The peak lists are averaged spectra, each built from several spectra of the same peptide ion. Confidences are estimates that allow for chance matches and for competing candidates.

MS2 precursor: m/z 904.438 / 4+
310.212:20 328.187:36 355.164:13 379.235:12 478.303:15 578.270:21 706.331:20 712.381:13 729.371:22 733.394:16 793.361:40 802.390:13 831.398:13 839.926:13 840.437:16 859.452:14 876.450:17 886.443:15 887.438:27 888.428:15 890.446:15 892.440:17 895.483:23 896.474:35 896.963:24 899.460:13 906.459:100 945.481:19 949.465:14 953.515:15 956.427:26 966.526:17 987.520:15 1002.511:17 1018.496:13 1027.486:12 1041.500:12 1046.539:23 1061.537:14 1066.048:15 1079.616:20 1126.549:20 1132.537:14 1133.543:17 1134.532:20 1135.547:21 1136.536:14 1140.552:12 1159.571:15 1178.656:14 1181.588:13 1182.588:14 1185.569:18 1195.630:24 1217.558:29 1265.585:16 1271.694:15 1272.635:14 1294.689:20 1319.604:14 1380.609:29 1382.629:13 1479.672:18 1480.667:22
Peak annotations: 578.270 y_4; 706.331 y_5; 793.361 y_6; 956.427 y_7; 1027.486 y_8; 1217.558 y_19^2+; 1382.629 y_22^2+; 729.371 y_6-CH4SO; 892.440 y_7-CH4SO; 1185.569 y_19-CH4SO^2+; 1479.672 y_24-H2O^2+
Match: LEPIVSVLQSDPEQFEQLKEDYAYSQQM[Oxidation]QR
Estimated confidence: 60%

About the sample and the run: Species sampled: Escherichia coli. Fragmented by HCD.